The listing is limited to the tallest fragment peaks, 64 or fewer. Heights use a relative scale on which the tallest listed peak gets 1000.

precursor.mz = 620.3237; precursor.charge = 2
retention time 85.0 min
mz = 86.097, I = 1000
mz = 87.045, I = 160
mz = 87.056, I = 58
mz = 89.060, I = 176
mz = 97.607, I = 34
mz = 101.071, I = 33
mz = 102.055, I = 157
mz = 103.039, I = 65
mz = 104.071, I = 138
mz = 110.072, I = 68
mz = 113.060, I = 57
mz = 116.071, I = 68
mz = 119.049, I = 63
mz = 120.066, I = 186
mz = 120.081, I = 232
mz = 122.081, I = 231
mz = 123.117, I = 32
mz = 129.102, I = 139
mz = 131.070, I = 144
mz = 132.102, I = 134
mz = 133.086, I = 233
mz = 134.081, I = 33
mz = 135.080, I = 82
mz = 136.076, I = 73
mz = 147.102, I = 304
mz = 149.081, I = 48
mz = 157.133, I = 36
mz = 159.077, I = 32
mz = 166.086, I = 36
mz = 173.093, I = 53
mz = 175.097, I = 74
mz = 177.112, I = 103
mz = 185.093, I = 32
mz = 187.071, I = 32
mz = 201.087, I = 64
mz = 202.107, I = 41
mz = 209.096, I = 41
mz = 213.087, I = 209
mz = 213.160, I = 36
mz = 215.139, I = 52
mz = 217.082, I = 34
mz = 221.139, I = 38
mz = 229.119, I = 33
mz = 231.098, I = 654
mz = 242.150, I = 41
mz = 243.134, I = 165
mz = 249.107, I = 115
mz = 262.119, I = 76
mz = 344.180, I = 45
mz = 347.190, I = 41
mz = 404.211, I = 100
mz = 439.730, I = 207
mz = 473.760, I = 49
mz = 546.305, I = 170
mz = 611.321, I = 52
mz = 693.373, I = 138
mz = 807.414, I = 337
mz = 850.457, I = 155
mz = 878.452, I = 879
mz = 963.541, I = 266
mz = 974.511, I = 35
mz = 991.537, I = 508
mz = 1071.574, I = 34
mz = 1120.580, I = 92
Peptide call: REFLFNAIET (85%) or RELFFNAIET (10%)
These differ by one swap of neighbours.
Modified residues: none
Calculated monoisotopic mass: 1238.6295 Da
Error: +2.7 ppm
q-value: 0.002
Measured neutral mass: 1238.633 Da
Stretches of unproven order: R1-L4
Assigned peaks (top candidate): L/I immonium = 86.097 | b7 = 878.452 | y2-H2O = 231.098 | b8 = 991.537 | b6 = 807.414 | a8 = 963.541 | F immonium = 120.081 | b7^2 = 439.730 | y1 = 120.066 | b4 = 546.305 | internal-IE = 243.134 | y1-H2O = 102.055 | a7 = 850.457 | b5 = 693.373 | y2 = 249.107 | b6^2 = 404.211 | b9 = 1120.580 | internal-FN = 262.119 | N immonium = 87.056 | internal-IE-CO = 215.139 | prec-H2O^2 = 611.321 | y3-H2O = 344.180 | b5^2 = 347.190 | b8-NH3 = 974.511

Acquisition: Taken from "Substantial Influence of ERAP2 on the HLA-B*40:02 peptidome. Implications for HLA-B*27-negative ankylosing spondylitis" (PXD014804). Taxonomy: Homo sapiens. Sample conditions: strain: HMy2.C1R transfected with HLA-B*40:02; material: B lymphoblastoid cells; extract: HLA class I-bound peptides (W6/32 immunoaffinity, acid elution). The peptides under study were measured in the absence of a protease digestion step. Setup: Q Exactive, HCD.